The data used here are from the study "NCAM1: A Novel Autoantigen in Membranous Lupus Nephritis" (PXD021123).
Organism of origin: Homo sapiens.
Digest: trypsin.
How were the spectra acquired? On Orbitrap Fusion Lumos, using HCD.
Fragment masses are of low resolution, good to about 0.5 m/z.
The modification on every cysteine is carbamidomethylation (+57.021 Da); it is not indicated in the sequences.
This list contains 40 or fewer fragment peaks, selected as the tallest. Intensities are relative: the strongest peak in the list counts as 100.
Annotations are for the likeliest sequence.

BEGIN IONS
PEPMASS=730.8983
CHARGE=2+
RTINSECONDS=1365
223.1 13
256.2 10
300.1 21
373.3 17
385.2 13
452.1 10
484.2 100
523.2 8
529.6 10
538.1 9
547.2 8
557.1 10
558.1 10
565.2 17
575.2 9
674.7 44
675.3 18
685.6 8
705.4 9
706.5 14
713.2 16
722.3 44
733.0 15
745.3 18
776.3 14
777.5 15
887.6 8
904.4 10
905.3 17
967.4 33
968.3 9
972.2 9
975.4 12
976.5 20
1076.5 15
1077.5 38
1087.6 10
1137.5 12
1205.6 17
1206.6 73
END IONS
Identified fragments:
256.2 → b2+
385.2 → b3+
557.1 → b5+ or y5-NH3+
674.7 → y12++
685.6 → b6+
705.4 → y6+
776.3 → y7+
904.4 → y8+
975.4 → y9+
1076.5 → y10+
1205.6 → y11+
Assignment: IK[Methyl]ETAQAMAQLSR 0.90
PTMs: methylation on K2; Chemical formula: C61H109N19O20S; Monoisotopic mass: 1459.7817 Da; Precursor mass error: +0.2 ppm; Share of listed intensity explained: 22%; Bonds covered: 7 of 12; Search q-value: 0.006; Taxon: Homo sapiens